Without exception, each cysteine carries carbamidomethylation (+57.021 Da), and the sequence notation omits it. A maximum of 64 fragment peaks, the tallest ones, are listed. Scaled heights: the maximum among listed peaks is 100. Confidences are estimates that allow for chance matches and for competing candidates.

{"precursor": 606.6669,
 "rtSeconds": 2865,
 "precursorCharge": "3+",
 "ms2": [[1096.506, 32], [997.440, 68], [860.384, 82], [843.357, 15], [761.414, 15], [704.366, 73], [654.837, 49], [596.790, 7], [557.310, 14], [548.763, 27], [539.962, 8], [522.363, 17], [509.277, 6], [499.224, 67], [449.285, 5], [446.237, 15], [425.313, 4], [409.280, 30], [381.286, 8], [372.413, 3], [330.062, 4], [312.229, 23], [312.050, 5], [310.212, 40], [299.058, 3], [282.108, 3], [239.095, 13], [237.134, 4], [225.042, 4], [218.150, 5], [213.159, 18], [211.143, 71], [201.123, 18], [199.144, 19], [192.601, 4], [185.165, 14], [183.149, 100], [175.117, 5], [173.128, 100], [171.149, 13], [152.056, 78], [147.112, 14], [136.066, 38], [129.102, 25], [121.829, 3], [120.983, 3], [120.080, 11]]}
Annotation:
mz,ion
147.112,y1 +K
218.150,y2 +A
446.237,y4 +NN
860.384,y8
997.440,y9 +H
499.224,y9(2+)
1096.506,y10 +V
548.763,y10(2+)
654.837,y12(2+) +VI
704.366,y13(2+) +V
539.962,y15(3+) +PL
201.123,b2 +SL
129.102,y1-H2O
843.357,y8-NH3
596.790,y11-NH3(2+)
173.128,a2
171.149,internal-VV-CO
183.149,internal-LP-CO
185.165,internal-LV-CO
199.144,internal-VV
211.143,internal-LP
213.159,internal-LV
237.134,internal-VH
310.212,internal-PLV
312.229,internal-LVV
409.280,internal-PLVV
425.313,internal-LVVI
449.285,internal-VIVH
522.363,internal-PLVVI
Peptide: SLPLVVIVHGNQDNNAK [0.99]
Modifications: none | Formula: C79H132N24O25 | Share of listed intensity explained: 81% | Protein: Signal transducer and activator of transcription 6 (STAT6, P42226) | Organism: Homo sapiens | Observed mass: 1816.979 Da | Residues whose order the peaks leave open: S1-L2, P3-L4, V6-I7, G10-D13

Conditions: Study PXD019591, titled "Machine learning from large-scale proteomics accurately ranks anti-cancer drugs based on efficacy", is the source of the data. Sample species: Homo sapiens. Conditions of this sample: material: cancer cell line. Digestion enzyme: trypsin. What were the spectra measured on? Q Exactive Plus.